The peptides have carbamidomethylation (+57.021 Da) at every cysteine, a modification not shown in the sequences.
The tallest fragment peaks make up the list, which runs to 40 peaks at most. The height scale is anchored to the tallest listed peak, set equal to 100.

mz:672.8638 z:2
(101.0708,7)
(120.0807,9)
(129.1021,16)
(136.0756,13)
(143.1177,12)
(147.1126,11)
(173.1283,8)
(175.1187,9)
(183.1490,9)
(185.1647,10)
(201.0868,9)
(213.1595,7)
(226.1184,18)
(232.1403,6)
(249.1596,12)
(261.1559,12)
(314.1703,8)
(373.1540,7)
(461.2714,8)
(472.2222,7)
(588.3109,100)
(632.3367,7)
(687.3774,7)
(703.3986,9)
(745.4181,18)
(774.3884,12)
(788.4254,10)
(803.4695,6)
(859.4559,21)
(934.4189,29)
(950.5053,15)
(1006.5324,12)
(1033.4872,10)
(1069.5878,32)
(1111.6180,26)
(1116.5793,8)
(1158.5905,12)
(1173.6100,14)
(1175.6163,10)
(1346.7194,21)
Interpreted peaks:
101.07 → imm(Q)
129.10 → y1-H2O
143.12 → a2
147.11 → y1
261.16 → y2
461.27 → y4
703.40 → y6
Best match: GLPQM[+15.9949]VIESINK (prob. 0.90)
PTMs: oxidation on M5
Calculated mass: 1343.7119 Da
Precursor error: +0.9 ppm
Intensity explained: 13%
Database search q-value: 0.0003
Stretches of unproven order: G1-V6, I7-E8, S9-I10

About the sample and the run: The sample analysed here came from Nicotiana benthamiana. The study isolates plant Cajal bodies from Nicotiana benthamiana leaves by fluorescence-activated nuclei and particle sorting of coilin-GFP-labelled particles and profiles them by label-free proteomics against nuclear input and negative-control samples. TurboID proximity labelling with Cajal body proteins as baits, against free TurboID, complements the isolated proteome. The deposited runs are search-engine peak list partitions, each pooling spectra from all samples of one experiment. Formaldehyde-fixed leaves; FANS then FAPS of CoilinA-GFP particles, ultracentrifugation; or TurboID biotin labelling with streptavidin enrichment. SDS-PAGE in-gel digestion, C18 StageTips; nanoLC-MS/MS on Exploris 480 (top20 HCD) or Q Exactive HF (top7). Conditions of this sample: material: leaf nuclear fractions and isolated Cajal bodies; extract: fluorescence-activated sorted nuclei and particles, crosslink reversed; method: label-free, Orbitrap Exploris 480, top20 HCD; pooled peak list. The proteins had been digested by trypsin. Peaks come from MaxQuant's processed lists, in which most multiply charged fragments are given as 1+.